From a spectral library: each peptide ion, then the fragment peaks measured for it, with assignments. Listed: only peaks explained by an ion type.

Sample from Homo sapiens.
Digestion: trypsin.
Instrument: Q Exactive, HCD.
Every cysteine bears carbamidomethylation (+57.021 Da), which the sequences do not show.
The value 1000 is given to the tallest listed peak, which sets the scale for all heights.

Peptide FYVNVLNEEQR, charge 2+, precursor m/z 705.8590
120.0816 ... 419 immonium F, 136.0762 ... 603 immonium Y, 175.1197 ... 146 y1, 214.1186 ... 398 internal-VN, 228.1359 ... 122 internal-LN, 283.1461 ... 938 a2, 311.1401 ... 890 b2, 675.3044 ... 589 y5,
788.3918 ... 1000 y6, 887.4620 ... 198 y7, 1001.5048 ... 906 y8, 1100.5638 ... 614 y9
Conf.: 99%

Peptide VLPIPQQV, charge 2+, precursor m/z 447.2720
101.0702 ... 132 immonium Q, 118.0855 ... 188 y1, 185.1630 ... 975 a2, 213.1576 ... 545 b2, 228.1320 ... 152 y2-H2O, 229.1162 ... 233 y2-NH3, 246.1432 ... 136 y2, 310.2094 ... 195 b3,
354.1727 ... 359 internal-PQQ, 436.2520 ... 124 internal-PIPQ, 454.2263 ... 200 y4-NH3, 471.2514 ... 1000 y4, 564.3069 ... 180 internal-PIPQQ, 681.3829 ... 217 y6
Conf.: 99%

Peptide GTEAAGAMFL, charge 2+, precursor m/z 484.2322
102.0554 ... 27 immonium E, 104.0536 ... 109 immonium M, 120.0813 ... 1000 immonium F, 131.0820 ... 67 a2, 132.1024 ... 389 y1, 141.0663 ... 86 b2-H2O, 159.0764 ... 93 b2, 251.1213 ... 68 internal-MF-CO,
260.1073 ... 63 internal-GAM, 261.1609 ... 19 y2-H2O, 270.1084 ... 88 b3-H2O, 271.1407 ... 19 internal-AAGA, 279.1161 ... 58 internal-MF, 279.1706 ... 364 y2, 288.1193 ... 61 b3, 341.1458 ... 28 b4-H2O,
407.1748 ... 22 internal-GAMF, 412.1828 ... 65 b5-H2O, 430.1951 ... 27 b5, 540.2433 ... 153 b7-H2O, 558.2516 ... 98 b7, 671.2816 ... 130 b8-H2O, 689.2974 ... 47 b8, 818.3497 ... 20 b9-H2O
Conf.: 99%

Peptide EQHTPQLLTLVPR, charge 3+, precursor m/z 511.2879
101.0704 ... 57 immonium Q, 102.0543 ... 42 a1, 110.0706 ... 64 immonium H, 175.1171 ... 43 y1, 187.1423 ... 101 internal-LT-CO, 215.1368 ... 125 internal-LT, 255.1434 ... 90 y2-NH3, 272.1685 ... 194 y2,
352.1576 ... 58 b6-H2O++, 361.1634 ... 61 b6++, 371.2375 ... 199 y3, 417.7067 ... 80 b7++, 478.2006 ... 115 b4-H2O, 484.3185 ... 375 y4, 496.2085 ... 119 b4, 585.3654 ... 1000 y5,
680.4397 ... 68 y6-H2O, 698.4478 ... 281 y6, 703.3046 ... 97 b6-H2O, 721.3195 ... 175 b6, 811.5367 ... 58 y7, 816.3937 ... 90 b7-H2O, 834.4002 ... 175 b7
Conf.: 99%